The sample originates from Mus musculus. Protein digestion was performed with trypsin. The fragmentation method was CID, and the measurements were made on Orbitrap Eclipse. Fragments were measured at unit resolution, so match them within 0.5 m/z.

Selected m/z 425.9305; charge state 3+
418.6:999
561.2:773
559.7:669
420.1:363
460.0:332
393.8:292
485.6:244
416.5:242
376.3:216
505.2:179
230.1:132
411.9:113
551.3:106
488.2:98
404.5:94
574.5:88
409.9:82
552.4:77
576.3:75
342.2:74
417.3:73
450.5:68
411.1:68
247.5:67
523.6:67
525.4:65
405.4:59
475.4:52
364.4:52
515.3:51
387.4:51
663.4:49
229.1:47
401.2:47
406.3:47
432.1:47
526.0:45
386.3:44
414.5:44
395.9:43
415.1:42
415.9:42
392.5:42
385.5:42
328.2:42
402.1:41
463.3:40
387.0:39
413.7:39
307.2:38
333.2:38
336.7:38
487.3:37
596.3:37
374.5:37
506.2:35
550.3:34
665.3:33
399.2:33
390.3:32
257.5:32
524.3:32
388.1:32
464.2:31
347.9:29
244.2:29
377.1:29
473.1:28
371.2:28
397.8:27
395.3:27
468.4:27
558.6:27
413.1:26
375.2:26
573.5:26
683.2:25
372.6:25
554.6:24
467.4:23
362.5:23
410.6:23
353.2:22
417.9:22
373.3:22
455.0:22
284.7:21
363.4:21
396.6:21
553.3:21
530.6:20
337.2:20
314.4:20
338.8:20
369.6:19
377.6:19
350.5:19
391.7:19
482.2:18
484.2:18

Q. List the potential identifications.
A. (+229.16)-RVQSAEK(+229.16) - very high, 99%

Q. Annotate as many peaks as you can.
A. y1 (376.3); y1 M+1 (377.1); p-18(3+) (420.1); b2 (485.6); y2-17 (488.2); y2 (505.2); y2 M+1 (506.2); y3 (576.3); y4 (663.4)

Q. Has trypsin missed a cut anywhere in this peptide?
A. Number missed: 1, directly after R1.

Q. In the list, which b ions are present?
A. b2.

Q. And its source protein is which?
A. Microtubule-associated serine/threonine-protein kinase 1 (Mast1, Q9R1L5), residues 1265 to 1271 (not unique: other genes encoding it, 1).

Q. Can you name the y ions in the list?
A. y1, y2, y3 and y4.